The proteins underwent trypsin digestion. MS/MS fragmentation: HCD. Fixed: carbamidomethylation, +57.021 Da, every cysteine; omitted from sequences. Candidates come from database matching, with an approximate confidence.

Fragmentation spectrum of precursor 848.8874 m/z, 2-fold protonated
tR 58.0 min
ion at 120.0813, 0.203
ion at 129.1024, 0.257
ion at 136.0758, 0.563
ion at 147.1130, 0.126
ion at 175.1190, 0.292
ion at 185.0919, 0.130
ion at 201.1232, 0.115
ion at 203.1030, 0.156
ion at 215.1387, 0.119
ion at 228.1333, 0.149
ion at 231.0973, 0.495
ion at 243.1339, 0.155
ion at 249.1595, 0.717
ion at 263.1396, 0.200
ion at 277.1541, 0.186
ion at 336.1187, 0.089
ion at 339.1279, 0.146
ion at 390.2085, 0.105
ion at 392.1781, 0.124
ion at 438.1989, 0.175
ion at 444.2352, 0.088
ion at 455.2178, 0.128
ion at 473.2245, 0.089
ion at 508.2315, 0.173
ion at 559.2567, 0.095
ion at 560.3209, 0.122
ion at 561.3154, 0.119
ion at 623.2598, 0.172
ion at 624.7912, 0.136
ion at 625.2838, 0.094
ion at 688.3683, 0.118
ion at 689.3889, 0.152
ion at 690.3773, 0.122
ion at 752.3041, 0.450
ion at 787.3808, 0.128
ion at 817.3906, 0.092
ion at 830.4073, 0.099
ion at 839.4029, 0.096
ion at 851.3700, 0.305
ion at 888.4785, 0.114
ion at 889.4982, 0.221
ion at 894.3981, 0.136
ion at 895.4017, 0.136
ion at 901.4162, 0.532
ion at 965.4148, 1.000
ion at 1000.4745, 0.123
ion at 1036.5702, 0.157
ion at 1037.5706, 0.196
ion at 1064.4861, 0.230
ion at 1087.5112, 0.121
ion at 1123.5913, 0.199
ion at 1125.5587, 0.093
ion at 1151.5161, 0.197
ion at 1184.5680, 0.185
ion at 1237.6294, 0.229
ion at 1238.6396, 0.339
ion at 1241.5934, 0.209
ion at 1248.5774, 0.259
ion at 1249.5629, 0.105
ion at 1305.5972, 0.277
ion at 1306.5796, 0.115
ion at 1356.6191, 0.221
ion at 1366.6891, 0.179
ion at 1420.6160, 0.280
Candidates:
1. LYDGPSVNVEDM(ox)WR | 0.99
Elemental formula: C74H109N19O25S; Matched intensity: 53%; Precursor neutral mass: 1695.760 Da; Order taken from the database: L1-Y2, M12-W13
Labelled peaks:
- imm Y, 136.0758
- y1, 175.1190
- internal PS, 185.0919
- a2, 249.1595
- b2, 277.1541
- internal YDG, 336.1187
- b3, 392.1781
- y3-CH4SO, 444.2352
- y3, 508.2315
- y4, 623.2598
- y10^2, 624.7912
- y5, 752.3041
- y6, 851.3700
- y7-CH4SO, 901.4162
- y7, 965.4148
- y8, 1064.4861
- y9-CH4SO, 1087.5112
- y9, 1151.5161
- y10-CH4SO, 1184.5680
- y11-CH4SO, 1241.5934
- y10, 1248.5774
- y11, 1305.5972
- y12-CH4SO, 1356.6191
- y12, 1420.6160